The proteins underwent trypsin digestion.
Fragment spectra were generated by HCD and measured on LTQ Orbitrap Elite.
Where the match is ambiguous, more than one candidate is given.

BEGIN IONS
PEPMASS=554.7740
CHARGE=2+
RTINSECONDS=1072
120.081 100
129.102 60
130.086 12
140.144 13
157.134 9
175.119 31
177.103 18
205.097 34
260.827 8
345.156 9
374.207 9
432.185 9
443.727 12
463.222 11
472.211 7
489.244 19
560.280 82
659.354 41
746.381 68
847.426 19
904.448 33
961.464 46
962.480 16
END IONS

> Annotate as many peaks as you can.
120.081 immonium F; 175.119 y1; 177.103 a2; 205.097 b2; 345.156 b4-H2O; 432.185 b5-H2O; 443.727 y9-H2O^2+; 472.211 y4-NH3; 489.244 y4; 560.280 y5; 659.354 y6; 746.381 y7; 847.426 y8; 904.448 y9; 961.464 y10

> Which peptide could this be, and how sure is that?
FGGTSVANAER
Certainty: 99%

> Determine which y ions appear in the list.
y1, y4, y5, y6, y7, y8, y9 and y10.